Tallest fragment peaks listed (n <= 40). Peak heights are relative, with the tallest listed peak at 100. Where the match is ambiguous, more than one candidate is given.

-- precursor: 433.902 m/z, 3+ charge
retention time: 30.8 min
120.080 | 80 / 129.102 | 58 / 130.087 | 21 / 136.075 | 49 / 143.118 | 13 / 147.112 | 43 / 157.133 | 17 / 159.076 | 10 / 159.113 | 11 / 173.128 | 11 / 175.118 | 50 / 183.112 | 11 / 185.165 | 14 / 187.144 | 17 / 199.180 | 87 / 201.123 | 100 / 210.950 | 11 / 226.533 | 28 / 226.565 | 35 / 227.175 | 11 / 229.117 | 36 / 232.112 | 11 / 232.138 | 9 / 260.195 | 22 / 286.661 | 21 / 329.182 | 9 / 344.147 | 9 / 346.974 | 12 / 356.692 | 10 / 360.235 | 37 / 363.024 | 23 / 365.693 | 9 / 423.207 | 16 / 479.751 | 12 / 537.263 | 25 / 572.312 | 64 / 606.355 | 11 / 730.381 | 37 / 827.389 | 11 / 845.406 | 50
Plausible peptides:
1. LIDLDGTPDKGR (99%)
PTMs: none; Elemental formula: C55H94N16O20; Theoretical neutral mass: 1298.6830 Da; Intensity explained: 54%; Bonds covered: 8 of 11; Neutral mass: 1298.684 Da; Residues whose order the peaks leave open: G6-T7, P8-D9
Marked peaks:
m/z 159.076: internal-GT
m/z 175.118: y1
m/z 199.180: a2
m/z 201.123: internal-ID-CO
m/z 227.175: b2
m/z 229.117: internal-ID
m/z 232.138: y2
m/z 286.661: y5++
m/z 344.147: internal-DLD
m/z 356.692: y7-H2O++
m/z 360.235: y3
m/z 365.693: y7++
m/z 423.207: y8++
m/z 479.751: y9++
m/z 537.263: y10++
m/z 572.312: y5
m/z 730.381: y7
m/z 827.389: y8-H2O
m/z 845.406: y8

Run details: Experimental condition: material: tomb wall material. Digestion of the proteins employed trypsin. Data were collected with HCD fragmentation on Orbitrap Exploris 480.